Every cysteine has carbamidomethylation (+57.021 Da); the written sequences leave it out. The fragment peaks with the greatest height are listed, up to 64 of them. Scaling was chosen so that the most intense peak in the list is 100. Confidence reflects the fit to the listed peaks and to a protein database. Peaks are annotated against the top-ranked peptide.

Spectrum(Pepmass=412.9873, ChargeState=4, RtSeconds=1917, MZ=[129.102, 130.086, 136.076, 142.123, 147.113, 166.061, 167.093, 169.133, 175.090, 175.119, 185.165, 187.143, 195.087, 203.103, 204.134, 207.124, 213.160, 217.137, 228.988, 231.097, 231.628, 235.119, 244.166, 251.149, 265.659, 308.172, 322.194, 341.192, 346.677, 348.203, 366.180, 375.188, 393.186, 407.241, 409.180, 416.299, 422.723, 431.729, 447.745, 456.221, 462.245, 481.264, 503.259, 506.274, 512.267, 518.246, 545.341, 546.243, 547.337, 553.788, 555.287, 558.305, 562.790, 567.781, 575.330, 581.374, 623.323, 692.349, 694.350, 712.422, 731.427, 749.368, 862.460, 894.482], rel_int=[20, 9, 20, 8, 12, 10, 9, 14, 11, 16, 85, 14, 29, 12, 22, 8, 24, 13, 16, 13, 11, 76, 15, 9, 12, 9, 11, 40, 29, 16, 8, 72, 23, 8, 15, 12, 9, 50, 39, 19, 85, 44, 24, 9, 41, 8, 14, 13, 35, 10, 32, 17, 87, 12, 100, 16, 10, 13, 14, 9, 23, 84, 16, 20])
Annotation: 147.113 is y1 +K; 204.134 is y2 +G; 341.192 is y3 +H; 456.221 is y4 +D; 555.287 is y5 +V; 692.349 is y6 +H; 346.677 is y6^2; 749.368 is y7 +G; 375.188 is y7^2; 862.460 is y8 +I; 431.729 is y8^2; 481.264 is y9^2 +V; 235.119 is b2 +PH; 348.203 is b3 +L; 462.245 is b4 +N; 231.628 is b4^2; 575.330 is b5 +L; 129.102 is y1-18; 130.086 is y1-17; 366.180 is y7-18^2; 422.723 is y8-18^2; 558.305 is b5-17; 207.124 is a2; 547.337 is a5; 167.093 is int. GH-28; 185.165 is int. IV-28; 195.087 is int. GH; 213.160 is int. IV; 251.149 is int. HL; 308.172 is int. IGH; 407.241 is int. VIGH; 409.180 is int. GHVD
Sequence: PHLNLIVIGHVDHGK
Chance of being right: 0.99
Elemental formula: C75H121N23O19
Monoisotopic mass: 1647.9209 Da
Error: -0.5 ppm
Share of listed intensity explained: 64%
Bonds covered: 13 of 14

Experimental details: The sample: organism: Metallosphaera javensis; material: whole cells; treatment: none (host monoculture). The peptides come from proteins digested with trypsin. MS2 spectra: HCD, acquired on Orbitrap Exploris 480.